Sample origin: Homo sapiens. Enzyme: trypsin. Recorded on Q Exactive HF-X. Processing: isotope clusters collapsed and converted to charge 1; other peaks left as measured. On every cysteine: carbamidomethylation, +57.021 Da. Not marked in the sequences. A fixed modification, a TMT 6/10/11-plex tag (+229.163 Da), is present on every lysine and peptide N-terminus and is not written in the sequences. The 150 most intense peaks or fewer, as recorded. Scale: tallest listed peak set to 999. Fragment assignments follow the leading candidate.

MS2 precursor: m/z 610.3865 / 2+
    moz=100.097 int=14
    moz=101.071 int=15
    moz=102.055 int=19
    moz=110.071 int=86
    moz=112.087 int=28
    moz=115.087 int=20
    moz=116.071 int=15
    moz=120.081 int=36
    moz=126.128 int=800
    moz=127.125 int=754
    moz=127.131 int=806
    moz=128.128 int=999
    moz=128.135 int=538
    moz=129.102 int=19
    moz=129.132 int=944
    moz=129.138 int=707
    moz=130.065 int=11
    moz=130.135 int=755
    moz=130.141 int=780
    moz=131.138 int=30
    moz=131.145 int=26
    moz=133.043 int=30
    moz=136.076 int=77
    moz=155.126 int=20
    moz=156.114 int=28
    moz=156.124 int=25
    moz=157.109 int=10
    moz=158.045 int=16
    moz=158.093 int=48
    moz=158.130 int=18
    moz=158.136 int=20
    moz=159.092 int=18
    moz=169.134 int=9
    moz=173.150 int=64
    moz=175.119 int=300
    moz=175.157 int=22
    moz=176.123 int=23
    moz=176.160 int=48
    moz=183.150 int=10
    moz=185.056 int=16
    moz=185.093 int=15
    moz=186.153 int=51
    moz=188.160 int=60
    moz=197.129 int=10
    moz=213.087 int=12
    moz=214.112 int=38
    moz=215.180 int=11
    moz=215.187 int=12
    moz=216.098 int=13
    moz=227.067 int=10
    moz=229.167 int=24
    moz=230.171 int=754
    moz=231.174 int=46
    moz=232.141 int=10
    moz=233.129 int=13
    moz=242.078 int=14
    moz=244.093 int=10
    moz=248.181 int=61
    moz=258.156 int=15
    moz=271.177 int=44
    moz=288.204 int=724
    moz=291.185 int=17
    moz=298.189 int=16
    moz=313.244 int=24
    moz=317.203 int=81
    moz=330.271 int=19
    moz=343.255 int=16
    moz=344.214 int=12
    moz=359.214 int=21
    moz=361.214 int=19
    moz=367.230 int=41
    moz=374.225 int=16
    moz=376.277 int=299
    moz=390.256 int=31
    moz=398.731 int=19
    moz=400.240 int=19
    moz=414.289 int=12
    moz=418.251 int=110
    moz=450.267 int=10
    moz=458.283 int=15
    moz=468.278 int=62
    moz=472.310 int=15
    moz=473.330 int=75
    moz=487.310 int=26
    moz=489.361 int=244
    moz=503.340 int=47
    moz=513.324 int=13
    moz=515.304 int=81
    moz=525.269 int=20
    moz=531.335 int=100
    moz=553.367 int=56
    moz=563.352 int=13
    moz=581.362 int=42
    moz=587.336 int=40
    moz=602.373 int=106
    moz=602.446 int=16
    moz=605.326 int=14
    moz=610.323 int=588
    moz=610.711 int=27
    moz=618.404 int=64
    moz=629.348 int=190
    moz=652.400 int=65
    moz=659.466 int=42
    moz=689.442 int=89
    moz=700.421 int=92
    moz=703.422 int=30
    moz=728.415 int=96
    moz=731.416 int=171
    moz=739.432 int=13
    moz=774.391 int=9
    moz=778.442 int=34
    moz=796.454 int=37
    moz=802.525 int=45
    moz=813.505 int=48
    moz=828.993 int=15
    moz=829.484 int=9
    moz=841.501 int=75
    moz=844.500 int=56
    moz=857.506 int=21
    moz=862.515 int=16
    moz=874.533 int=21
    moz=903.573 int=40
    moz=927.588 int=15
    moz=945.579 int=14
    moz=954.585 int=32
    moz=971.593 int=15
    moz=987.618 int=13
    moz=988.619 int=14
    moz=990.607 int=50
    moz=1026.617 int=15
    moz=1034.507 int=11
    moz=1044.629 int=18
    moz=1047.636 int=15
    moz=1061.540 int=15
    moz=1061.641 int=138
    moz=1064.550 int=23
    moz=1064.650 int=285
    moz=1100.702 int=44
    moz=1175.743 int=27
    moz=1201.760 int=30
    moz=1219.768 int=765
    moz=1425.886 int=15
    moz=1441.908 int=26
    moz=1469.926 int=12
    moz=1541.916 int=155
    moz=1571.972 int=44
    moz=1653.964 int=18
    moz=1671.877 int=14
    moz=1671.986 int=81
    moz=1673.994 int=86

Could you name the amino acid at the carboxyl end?
Lysine, symbol K.

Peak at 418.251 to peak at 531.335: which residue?
A residue mass of 113.084, that of leucine or isoleucine (L/I), matches the observed gap of 113.084.

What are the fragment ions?
y1 376.277
y2 489.361
y3 618.404
y4 689.442
y5 802.525
y6 903.573
b1 317.203
b2 418.251
b3 531.335
b4 602.373
b5 731.416
b6 844.500
b2-H2O 400.240
b3-H2O 513.324
a2 390.256
a3 503.340
a5 703.422
parent 1219.768
Imm-E 102.055
intact tag 230.171
reporter ion 126.128
reporter ion 127.125
reporter ion 127.131
reporter ion 128.128
reporter ion 128.135
reporter ion 129.132
reporter ion 129.138
reporter ion 130.135
reporter ion 130.141
reporter ion 131.138
reporter ion 131.145
intact tag iso1 231.174

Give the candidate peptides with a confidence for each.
{"STLAELK": 0.99}

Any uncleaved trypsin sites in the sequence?
It has none.

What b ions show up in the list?
b1, b2, b3, b4, b5 and b6.